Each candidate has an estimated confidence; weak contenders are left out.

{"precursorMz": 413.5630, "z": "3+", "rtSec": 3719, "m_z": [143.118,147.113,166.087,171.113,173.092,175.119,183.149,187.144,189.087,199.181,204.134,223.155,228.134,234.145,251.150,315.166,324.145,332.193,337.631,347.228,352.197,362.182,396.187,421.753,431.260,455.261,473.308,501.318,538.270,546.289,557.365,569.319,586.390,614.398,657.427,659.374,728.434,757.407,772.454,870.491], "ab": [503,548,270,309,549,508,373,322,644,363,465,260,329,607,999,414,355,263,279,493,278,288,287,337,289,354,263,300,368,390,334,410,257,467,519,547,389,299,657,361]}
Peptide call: SELHLLDVQGK
P(correct): 99%
Modified residues: none | Mass error: +0.4 ppm | Share of listed intensity explained: 30% | Backbone bonds with an ion: 8 of 10 | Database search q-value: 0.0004 | Protein: U3 small nucleolar RNA-associated protein 11 (Utp11, A6IS47) | Position in protein: 121-131 | Neutral mass: 1237.667 Da
Annotated peaks:
147.113,y1
189.087,a2
204.134,y2
315.166,y3-NH3
332.193,y3
431.260,y4
455.261,y8++
538.270,b10-NH3++
546.289,y5
659.374,y6
772.454,y7

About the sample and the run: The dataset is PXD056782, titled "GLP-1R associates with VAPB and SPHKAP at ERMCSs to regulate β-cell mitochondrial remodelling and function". Species of origin: Rattus norvegicus. Sample details: material: beta cell line (insulinoma cells); extract: anti-FLAG co-immunoprecipitate, on-bead tryptic digest. Enzyme used for proteolysis: trypsin. These are HCD spectra acquired on Q Exactive.